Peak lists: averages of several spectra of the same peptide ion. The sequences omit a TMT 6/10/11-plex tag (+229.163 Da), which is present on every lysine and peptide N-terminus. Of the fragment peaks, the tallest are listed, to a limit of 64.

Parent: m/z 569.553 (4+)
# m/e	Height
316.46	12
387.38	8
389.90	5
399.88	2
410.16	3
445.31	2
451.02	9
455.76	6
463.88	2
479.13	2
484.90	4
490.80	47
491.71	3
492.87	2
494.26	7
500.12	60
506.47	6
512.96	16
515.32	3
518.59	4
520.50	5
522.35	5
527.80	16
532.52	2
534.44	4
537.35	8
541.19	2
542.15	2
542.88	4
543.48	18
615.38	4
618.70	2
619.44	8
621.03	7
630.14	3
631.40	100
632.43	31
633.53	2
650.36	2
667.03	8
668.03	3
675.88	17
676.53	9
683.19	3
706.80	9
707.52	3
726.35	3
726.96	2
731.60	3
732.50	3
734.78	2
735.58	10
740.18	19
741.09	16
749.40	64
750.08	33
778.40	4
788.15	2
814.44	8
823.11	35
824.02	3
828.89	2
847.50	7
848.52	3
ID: LYILDHHDNFM[Oxidation]PFLVR
Probability correct: 0.99
Other possibilities: -
Modifications: oxidation on M11
Intensity explained: 54%
Cleavages seen: 8 of 15
Peak assignments: y5 = 631.40, b10 2+ = 749.40, b10 3+ = 500.12, b11 2+ = 823.11, y5 iso1 = 632.43, b9 2+ = 675.88, y5 2+ = 316.46, b9 3+ = 451.02, y3 = 387.38, b9-H2O 2+ = 667.03, b3 = 619.44, b5 = 847.50, b2 = 506.47, y4 = 534.44, y6 = 778.40, b5 iso1 = 848.52

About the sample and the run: The material is from Zea mays. Fragmentation used: CID. Fragment tolerance: 0.5 m/z.